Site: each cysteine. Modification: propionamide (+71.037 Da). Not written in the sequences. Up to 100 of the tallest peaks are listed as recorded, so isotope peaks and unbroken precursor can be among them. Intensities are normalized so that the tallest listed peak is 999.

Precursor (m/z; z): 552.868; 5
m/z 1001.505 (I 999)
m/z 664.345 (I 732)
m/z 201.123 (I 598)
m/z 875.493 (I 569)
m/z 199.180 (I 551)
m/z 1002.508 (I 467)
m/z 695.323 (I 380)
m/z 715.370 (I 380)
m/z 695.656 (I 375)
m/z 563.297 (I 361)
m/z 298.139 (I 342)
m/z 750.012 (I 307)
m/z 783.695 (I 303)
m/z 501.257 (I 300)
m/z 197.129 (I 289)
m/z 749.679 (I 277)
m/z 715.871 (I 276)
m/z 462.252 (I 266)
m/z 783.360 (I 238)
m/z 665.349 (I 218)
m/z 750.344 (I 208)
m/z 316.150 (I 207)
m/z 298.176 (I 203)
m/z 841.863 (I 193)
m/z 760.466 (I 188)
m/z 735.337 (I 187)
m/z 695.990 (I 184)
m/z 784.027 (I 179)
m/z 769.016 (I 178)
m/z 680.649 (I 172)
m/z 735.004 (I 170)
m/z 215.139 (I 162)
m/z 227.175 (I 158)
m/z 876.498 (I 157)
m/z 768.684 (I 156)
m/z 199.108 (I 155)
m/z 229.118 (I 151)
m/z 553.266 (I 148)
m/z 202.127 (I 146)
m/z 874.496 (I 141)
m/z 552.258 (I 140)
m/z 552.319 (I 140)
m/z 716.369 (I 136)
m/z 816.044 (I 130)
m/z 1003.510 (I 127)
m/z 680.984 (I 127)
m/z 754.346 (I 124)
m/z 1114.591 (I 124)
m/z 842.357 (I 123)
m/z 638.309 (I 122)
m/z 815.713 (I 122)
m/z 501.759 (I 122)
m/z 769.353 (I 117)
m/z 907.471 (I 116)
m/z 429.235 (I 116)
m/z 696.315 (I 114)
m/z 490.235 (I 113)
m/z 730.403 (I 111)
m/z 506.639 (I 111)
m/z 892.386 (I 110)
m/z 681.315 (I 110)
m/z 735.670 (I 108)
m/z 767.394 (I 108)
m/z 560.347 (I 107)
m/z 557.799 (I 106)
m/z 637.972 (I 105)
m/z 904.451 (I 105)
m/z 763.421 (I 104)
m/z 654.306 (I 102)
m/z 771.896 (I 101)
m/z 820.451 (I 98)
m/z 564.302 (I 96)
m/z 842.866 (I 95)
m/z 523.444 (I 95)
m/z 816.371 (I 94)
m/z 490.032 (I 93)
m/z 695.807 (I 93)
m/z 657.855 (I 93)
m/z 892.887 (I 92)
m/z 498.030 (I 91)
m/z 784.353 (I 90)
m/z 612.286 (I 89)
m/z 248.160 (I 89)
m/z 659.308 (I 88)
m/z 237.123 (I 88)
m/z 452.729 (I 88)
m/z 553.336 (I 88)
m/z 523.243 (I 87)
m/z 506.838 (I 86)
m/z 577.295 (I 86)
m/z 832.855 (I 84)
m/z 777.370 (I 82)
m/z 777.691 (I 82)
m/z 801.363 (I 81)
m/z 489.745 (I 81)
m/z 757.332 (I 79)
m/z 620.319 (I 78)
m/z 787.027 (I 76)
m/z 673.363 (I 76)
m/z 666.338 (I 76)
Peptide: no peptide assigned

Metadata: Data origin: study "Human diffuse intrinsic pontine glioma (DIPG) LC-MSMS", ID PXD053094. Biological source: Homo sapiens. Recorded for this sample: material: anti-Flag immunoprecipitate from whole-cell lysate; extract: Flag affinity pull-down, SDS-PAGE gel bands. The peptides result from digestion with trypsin. These are HCD spectra acquired on Q Exactive HF.